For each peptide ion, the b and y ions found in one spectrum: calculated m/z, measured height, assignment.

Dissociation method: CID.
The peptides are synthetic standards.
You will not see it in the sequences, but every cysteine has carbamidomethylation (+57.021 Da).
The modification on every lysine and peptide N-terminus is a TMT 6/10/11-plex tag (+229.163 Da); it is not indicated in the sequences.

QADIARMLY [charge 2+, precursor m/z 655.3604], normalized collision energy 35
295.165/0.02 y2
358.229/0.14 b1
429.266/0.09 b2
442.761/0.30 b6++
508.281/0.21 b7++
544.293/1.00 b3
564.823/0.36 b8++
582.307/0.03 y4
657.377/0.04 b4
728.414/0.08 b5
766.428/0.86 y6
881.455/0.08 y7
884.515/0.01 b6
952.492/0.17 y8
1128.640/0.01 b8

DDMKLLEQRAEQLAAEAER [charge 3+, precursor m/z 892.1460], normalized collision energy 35
345.197/0.13 b1
375.199/0.21 y3
460.224/0.28 b2
474.765/0.03 b4++
504.241/0.03 y4
531.307/0.07 b5++
575.278/0.05 y5
587.849/0.08 b6++
591.265/0.03 b3
622.323/0.07 y11++
646.315/0.11 y6
652.370/0.11 b7++
686.352/1.00 y12++
716.400/0.10 b8++
750.874/0.03 y13++
759.400/0.10 y7
794.450/0.20 b9++
807.416/0.10 y14++
829.969/0.08 b10++
863.958/0.11 y15++
894.490/0.02 b11++
948.522/0.08 b4
958.519/0.15 b12++
1015.061/0.11 b13++
1016.501/0.10 y9
1042.587/0.13 y16++
1050.580/0.25 b14++
1061.607/0.08 b5
1086.098/0.26 b15++
1087.538/0.52 y10
1108.107/0.72 y17++
1150.620/0.74 b16++
1165.620/0.39 y18++
1174.691/0.13 b6
1186.138/0.18 b17++
1243.639/0.08 y11
1250.660/0.56 b18++
1303.733/0.43 b7
1371.698/0.03 y12
1431.792/0.03 b8

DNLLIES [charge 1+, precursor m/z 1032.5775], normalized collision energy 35
345.197/0.08 b1
459.240/0.18 b2
572.324/0.46 b3
685.408/1.00 b4
798.492/0.80 b5
927.535/0.80 b6

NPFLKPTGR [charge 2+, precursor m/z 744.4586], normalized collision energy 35
344.213/0.52 b1
394.253/0.01 y5++
430.241/0.19 y4
441.266/0.03 b2
450.795/0.01 y6++
529.842/0.21 b5++
572.856/0.54 y8++
588.334/0.13 b3
628.892/0.04 b7++
657.403/0.13 b8++
701.418/0.19 b4
787.499/0.16 y5
900.583/0.14 y6
1047.651/0.06 y7
1058.676/0.23 b5
1144.704/1.00 y8
1256.777/0.01 b7
1313.798/0.08 b8

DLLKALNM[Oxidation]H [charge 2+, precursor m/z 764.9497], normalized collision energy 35
301.142/0.02 y5++
303.112/0.04 y2
345.197/0.46 b1
417.155/0.12 y3
458.281/0.27 b2
464.815/0.05 b4++
479.771/0.08 y6++
500.334/0.10 b5++
530.239/0.06 y4
536.313/0.12 y7++
556.876/0.25 b6++
571.365/0.32 b3
592.855/0.16 y8++
601.276/0.23 y5
613.897/0.97 b7++
687.415/1.00 b8++
928.623/0.35 b4
958.534/0.19 y6
999.660/0.26 b5
1071.618/0.33 y7
1112.744/0.36 b6
1184.702/0.24 y8
1226.787/0.19 b7
1373.823/0.34 b8

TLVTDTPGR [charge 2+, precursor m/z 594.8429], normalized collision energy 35
175.119/0.01 y1
329.193/0.04 y3
331.218/0.04 b1
430.241/0.81 y4
444.302/0.07 b2
543.370/0.08 b3
545.268/0.35 y5
644.418/0.04 b4
646.315/0.04 y6
745.384/0.06 y7
759.445/1.00 b5
858.468/0.05 y8
860.493/0.09 b6
1014.567/0.03 b8

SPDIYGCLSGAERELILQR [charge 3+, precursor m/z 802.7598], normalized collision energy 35
303.178/0.01 y2
317.202/0.09 b1
416.262/0.04 y3
464.290/0.15 y7++
528.812/0.03 y8++
529.346/0.37 y4
592.841/0.02 y10++
636.357/0.02 y11++
642.430/0.23 y5
692.899/0.03 y12++
771.472/0.18 y6
772.914/0.19 y13++
805.429/0.02 b5
818.404/0.04 b13++
862.451/0.06 b6
882.925/0.11 b14++
927.573/0.03 y7
939.467/1.00 b15++
996.009/0.26 b16++
997.012/0.07 y17++
1022.481/0.07 b7
1045.539/0.60 y18++
1052.551/0.17 b17++
1116.580/0.18 b18++
1127.653/0.06 y9
1135.566/0.03 b8
1222.598/0.02 b9
1350.656/0.02 b11
1479.699/0.03 b12

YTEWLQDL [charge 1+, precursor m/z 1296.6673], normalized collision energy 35
393.234/0.02 b1
494.281/0.04 b2
623.324/0.27 b3
809.403/0.36 b4
904.441/0.01 y7
922.487/0.47 b5
1050.546/0.41 b6
1165.573/1.00 b7

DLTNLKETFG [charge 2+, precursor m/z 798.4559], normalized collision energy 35
345.197/0.72 b1
458.281/0.05 b2
559.329/0.02 b3
569.819/0.01 y8++
572.361/0.14 b6++
636.882/0.21 b7++
673.372/0.10 b4
687.406/0.20 b8++
760.940/0.36 b9++
786.456/0.04 b5
810.456/0.07 y5
923.540/0.05 y6
1037.583/0.06 y7
1138.631/0.10 y8
1251.715/1.00 y9

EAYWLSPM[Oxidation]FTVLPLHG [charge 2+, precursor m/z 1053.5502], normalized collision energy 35
359.213/0.05 b1
423.235/0.52 y4
430.250/0.10 b2
536.319/0.19 y5
593.313/0.24 b3
635.388/0.05 y6
736.435/0.14 y7
779.393/0.43 b4
838.929/0.10 y14++
874.447/0.05 y15++
883.504/0.10 y8
892.477/0.67 b5
979.509/1.00 b6
1016.034/0.52 b15++
1030.539/0.24 y9
1076.561/0.05 b7
1127.592/0.33 y10
1214.624/0.19 y11
1223.597/0.10 b8
1327.708/0.10 y12
1471.713/0.14 b10
1513.787/0.10 y13
1570.781/0.29 b11
1676.850/0.05 y14
1683.865/0.86 b12
1894.002/0.14 b14